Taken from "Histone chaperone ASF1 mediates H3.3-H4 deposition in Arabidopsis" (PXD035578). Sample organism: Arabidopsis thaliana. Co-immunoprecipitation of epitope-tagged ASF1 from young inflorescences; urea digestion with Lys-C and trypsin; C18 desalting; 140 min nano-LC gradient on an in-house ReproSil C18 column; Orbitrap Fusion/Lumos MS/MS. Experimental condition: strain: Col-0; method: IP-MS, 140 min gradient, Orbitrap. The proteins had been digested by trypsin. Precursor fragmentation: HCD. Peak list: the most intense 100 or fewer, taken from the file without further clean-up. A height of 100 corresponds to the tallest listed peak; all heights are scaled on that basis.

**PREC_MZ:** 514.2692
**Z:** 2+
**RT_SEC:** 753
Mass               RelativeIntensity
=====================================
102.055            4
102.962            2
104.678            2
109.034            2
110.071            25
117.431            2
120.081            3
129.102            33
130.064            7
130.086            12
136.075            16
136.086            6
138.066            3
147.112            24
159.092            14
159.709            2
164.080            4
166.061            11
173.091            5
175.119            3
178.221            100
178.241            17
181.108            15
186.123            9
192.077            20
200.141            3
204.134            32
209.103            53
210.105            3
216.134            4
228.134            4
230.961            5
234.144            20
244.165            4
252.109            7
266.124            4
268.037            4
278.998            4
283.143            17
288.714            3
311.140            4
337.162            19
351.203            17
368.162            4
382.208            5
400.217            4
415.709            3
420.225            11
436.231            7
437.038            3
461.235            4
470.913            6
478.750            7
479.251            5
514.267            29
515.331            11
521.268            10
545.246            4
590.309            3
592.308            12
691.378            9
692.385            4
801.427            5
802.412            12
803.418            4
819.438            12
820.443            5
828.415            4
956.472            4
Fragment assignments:
110.071  immonium H
129.102  y1-H2O
130.086  y1-NH3
147.112  y1
159.092  immonium W
173.091  AT internal
181.108  a2
200.141  QV-CO internal
209.103  b2
210.105  b2 isotope
216.134  y2-H2O
228.134  QV internal
234.144  y2
266.124  HQ internal
337.162  b3
400.217  QVAT internal
420.225  y3
436.231  b4
478.750  y8++
479.251  y8++ isotope
514.267  parent++
521.268  y4
590.309  b6-H2O
592.308  y5
691.378  y6
692.385  y6 isotope
801.427  y7-H2O
802.412  y7-NH3
803.418  y7-NH3 isotope
819.438  y7
820.443  y7 isotope
Call: AHQVATWSK
How sure: 99%
Chemical formula: C46H70N14O13 | Calculated mass: 1026.5247 Da | Precursor error: -0.8 ppm | Intensity explained: 51% | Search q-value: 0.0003 | Observed mass: 1026.524 Da | Order not shown by the fragments: none